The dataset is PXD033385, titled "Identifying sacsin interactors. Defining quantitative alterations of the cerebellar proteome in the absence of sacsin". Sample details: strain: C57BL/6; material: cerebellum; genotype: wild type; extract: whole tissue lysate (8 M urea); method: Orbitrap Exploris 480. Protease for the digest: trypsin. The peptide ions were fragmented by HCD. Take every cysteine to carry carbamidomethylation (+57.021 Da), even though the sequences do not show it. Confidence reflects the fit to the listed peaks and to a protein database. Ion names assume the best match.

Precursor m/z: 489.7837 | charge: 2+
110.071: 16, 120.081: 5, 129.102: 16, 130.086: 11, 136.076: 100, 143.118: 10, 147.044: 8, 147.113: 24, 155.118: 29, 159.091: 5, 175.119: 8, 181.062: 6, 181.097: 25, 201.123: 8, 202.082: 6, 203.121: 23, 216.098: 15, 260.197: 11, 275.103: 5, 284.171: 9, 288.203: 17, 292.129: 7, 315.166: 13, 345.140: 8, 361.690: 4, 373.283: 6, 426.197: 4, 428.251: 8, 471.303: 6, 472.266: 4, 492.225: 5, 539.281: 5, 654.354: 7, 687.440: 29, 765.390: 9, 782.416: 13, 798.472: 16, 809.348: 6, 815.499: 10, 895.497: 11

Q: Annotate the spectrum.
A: y1 +K (147.113); y2 +I (260.197); y3 +I (373.283); y6 +SNI (687.440); y7 +Q (815.499); b2 +YQ (292.129); y1-H2O (129.102); y1-NH3 (130.086); y7-NH3 (798.472); b2-NH3 (275.103); internal SN (202.082); internal QS (216.098); internal SNI (315.166); internal SNII (428.251); Imm-Y (136.076)

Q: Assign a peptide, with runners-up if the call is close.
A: YQSNIIIK
Reliability: 99%